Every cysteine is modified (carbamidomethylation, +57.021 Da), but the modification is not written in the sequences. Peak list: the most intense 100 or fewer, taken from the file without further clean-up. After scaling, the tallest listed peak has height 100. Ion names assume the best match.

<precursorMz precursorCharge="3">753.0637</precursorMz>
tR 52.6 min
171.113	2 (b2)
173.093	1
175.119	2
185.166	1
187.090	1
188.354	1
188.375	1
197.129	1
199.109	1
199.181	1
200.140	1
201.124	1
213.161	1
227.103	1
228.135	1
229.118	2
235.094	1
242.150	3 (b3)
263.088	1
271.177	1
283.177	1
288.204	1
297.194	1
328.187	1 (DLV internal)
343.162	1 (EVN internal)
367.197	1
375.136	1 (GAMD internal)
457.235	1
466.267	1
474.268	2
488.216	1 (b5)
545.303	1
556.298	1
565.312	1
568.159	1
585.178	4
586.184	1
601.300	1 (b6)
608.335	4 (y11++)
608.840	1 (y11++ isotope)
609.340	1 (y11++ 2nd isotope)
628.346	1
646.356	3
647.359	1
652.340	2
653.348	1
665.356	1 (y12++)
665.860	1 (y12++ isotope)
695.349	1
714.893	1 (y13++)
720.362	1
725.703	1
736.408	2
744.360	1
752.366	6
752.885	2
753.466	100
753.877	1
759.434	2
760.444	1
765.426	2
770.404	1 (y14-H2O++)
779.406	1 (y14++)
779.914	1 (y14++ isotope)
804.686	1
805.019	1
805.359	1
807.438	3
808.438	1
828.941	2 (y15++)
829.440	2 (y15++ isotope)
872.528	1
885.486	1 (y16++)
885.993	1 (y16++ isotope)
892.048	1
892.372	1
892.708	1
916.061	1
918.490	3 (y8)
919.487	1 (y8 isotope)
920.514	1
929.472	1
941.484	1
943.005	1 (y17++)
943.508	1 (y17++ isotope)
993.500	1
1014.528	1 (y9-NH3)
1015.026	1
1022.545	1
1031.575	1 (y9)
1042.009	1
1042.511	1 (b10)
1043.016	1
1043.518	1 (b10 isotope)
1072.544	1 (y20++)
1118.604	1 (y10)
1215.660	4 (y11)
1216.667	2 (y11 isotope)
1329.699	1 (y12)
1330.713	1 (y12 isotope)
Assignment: LGAMDLVEVNPSLGTEQEVKK - 99%
Monoisotopic mass: 2256.1671 Da; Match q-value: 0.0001; Taxon: Psylliodes chrysocephalus; Observed mass: 2256.169 Da

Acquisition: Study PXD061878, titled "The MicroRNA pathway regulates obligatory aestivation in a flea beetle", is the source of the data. Organism of origin: Psylliodes chrysocephalus. The sample: material: whole body, adult females (pool of 4). The sample was digested using trypsin. Tandem mass spectra were obtained on Q Exactive by means of HCD fragmentation.